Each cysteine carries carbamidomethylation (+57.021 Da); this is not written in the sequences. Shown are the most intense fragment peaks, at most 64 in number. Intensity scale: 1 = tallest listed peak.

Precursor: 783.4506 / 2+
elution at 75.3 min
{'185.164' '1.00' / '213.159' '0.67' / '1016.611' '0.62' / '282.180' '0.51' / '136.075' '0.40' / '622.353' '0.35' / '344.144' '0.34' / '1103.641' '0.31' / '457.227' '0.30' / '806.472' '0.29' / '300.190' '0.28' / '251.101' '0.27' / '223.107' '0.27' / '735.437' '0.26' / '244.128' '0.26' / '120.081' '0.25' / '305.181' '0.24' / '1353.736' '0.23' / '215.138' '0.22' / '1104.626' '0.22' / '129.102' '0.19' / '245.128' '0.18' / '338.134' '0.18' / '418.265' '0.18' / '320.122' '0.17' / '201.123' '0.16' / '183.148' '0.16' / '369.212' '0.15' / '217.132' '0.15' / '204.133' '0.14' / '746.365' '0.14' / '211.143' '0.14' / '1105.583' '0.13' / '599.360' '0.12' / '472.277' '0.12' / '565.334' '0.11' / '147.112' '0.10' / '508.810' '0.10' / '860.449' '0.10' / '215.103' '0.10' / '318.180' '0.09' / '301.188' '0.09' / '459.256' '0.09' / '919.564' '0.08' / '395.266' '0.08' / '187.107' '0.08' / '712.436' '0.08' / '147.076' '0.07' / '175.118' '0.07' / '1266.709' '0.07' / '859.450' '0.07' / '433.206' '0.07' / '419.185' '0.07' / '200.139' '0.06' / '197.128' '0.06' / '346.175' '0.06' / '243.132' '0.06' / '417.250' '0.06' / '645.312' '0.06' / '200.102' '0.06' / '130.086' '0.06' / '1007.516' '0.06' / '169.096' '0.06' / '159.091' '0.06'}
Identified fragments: 147.112 y1, 204.133 y2, 305.181 y3, 418.265 y4, 565.334 y5, 622.353 y6, 735.437 y7, 806.472 y8, 919.564 y9, 1016.611 y10, 508.810 y10++, 1103.641 y11, 1266.709 y12, 1353.736 y13, 213.159 b2, 300.190 b3, 129.102 y1-H2O, 130.086 y1-NH3, 187.107 y2-NH3, 282.180 b3-H2O, 185.164 a2, 183.148 internal-PL-CO, 197.128 internal-LT-H2O, 201.123 internal-LS, 211.143 internal-PL, 215.138 internal-LT, 223.107 internal-SY-CO, 251.101 internal-SY, 318.180 internal-LGF, 320.122 internal-SYS-H2O, 338.134 internal-SYS, 369.212 internal-SPLA, 395.266 internal-PLAL, 120.081 immonium F, 136.075 immonium Y
Plausible peptides:
#1 VLSYSPLALGFLTGK [0.99]
Mods: none | Molecular formula: C75H120N16O20 | Explained intensity: 72% | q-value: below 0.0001 | Protein's organism: Phaeodactylum tricornutum | Observed mass: 1564.887 Da | Residues whose order the peaks leave open: V1-L2
Likely interfering peptide: ELDGLAQTDVSLPFITADASGPK/3 at m/z 782.40, with 243.132 b2, 301.188 y3, 459.256 y5, 746.365 y8, 859.450 y9

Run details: In terms of species, the sample is from Phaeodactylum tricornutum. Proteolytic enzyme: trypsin. Source instrument: Q Exactive Plus.